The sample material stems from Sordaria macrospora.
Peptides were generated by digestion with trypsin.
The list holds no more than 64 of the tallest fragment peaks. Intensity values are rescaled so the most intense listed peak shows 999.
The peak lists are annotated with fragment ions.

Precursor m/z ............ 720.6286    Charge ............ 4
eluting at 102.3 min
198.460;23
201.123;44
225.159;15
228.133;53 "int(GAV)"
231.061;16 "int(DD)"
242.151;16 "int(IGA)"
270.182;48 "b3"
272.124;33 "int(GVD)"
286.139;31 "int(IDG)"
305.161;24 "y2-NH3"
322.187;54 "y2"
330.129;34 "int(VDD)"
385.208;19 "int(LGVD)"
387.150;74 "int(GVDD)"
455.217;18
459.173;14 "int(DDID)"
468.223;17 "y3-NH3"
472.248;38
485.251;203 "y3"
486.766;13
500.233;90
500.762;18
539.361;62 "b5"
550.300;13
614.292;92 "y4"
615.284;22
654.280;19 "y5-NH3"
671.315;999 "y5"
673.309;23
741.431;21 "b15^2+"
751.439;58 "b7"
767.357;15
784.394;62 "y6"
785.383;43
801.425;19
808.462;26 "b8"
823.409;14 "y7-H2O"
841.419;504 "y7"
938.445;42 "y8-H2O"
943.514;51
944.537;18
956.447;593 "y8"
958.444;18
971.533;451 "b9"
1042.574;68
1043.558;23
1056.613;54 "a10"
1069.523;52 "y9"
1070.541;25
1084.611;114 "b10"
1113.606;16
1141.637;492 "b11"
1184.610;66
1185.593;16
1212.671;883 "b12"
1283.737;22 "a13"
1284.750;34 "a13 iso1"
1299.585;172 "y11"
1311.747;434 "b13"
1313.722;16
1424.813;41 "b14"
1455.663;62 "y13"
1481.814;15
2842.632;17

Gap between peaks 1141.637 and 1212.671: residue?
It works out to 71.034, which fits alanine (A) (residue mass 71.037).

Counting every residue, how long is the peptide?
Residue count: 27.

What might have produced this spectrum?
  AVVLRPDGYIGAVLGVDDIDGLGEYFR [0.99]

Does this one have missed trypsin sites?
No site was missed.